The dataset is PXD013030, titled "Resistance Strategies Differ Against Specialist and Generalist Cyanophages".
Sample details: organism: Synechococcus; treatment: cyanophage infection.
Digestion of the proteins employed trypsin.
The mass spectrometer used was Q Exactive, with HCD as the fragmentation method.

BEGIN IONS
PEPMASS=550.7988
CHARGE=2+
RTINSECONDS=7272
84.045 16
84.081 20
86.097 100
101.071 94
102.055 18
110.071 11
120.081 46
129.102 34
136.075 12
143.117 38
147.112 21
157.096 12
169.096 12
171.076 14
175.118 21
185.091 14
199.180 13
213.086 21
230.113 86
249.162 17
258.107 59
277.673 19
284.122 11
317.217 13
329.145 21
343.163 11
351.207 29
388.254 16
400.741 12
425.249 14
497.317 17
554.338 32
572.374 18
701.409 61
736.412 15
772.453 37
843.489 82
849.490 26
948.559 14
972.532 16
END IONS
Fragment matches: 86.10 immonium L/I | 101.07 a(1) | 230.11 a(2) | 843.49 y(9) | 701.41 y(7) | 258.11 b(2) | 772.45 y(8) | 129.10 y(1)-H2O | 329.15 b(3) | 147.11 y(1) | 84.08 immonium K-NH3 | 572.37 y(6) | 102.06 immonium E | 84.05 immonium E-H2O | 388.25 y(4) | 972.53 y(10) | 317.22 y(3) | 343.16 AAEA internal
ID: [Carbamidomethyl]-AEAAEAIAGLK
Match probability: 0.70
Alternatives: AE[Carbamidomethyl]AAEAIAGLK 0.10